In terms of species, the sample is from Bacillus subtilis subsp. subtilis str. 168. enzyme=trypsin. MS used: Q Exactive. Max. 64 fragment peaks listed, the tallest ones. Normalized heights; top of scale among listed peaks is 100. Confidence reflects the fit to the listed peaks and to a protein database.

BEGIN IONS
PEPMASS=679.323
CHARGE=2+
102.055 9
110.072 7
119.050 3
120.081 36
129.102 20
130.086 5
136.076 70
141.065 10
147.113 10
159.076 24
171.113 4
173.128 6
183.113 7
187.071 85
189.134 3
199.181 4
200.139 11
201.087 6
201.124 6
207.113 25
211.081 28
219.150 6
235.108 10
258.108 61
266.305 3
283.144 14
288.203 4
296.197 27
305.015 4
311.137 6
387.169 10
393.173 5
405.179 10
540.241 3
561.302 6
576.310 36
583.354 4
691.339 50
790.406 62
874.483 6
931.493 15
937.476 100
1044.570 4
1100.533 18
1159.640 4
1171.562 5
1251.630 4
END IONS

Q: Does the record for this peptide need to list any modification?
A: Yes, the peptide is modified: methylation on R12.

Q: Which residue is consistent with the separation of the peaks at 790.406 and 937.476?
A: Delta = 147.070; match: phenylalanine (F) (residue mass 147.068).

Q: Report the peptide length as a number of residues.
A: 12 residues long.

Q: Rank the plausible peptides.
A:
1. GEAYFVDSNSVR[Methyl] 90%

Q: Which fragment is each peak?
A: 189.134 y1 +R[Methyl] | 288.203 y2 +V | 576.310 y5 +SNS | 691.339 y6 +D | 790.406 y7 +V | 937.476 y8 +F | 1100.533 y9 +Y | 1171.562 y10 +A | 187.071 b2 +GE | 258.108 b3 +A | 159.076 a2 | 201.087 internal-EA | 207.113 internal-AY-28 | 235.108 internal-AY | 283.144 internal-YF-28 | 311.137 internal-YF | 102.055 imm E | 120.081 imm F | 136.076 imm Y